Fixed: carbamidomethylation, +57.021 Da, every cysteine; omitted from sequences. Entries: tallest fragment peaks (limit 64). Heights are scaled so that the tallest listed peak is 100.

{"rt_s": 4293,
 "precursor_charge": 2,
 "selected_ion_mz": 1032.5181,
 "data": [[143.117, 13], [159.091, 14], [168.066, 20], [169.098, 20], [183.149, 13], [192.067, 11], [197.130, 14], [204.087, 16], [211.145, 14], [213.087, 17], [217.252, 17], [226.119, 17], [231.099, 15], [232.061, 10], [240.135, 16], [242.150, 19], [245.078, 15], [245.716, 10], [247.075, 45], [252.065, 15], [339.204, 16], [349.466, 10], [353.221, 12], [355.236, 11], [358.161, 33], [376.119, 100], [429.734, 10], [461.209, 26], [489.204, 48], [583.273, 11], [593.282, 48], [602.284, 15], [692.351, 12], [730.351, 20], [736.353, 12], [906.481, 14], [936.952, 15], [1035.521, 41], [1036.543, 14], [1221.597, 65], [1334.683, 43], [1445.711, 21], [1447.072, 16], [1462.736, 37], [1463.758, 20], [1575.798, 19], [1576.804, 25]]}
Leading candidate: MDEILQLWETLVSETEK, 0.99
Calculated mass: 2063.0133 Da; Precursor mass error: +4.1 ppm; Share of listed intensity explained: 67%; Cleavages seen: 10 of 16; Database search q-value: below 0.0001
Ions assigned: W immonium 159.091 | int(ET-H2O) 213.087 | int(ET) 231.099 | int(LQ) 242.150 | int(DE) 245.078 | b2 247.075 | int(ILQ) 355.236 | int(DEI) 358.161 | b3 376.119 | a4 461.209 | b4 489.204 | y5 593.282 | b5 602.284 | y6 692.351 | b6 730.351 | y8 906.481 | y9 1035.521 | y10 1221.597 | y11 1334.683 | y12-NH3 1445.711 | y12 1462.736 | y13 1575.798 | y13 isotope 1576.804

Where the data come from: The peptides come from proteins digested with trypsin. The experiment used Q Exactive HF as its mass spectrometer.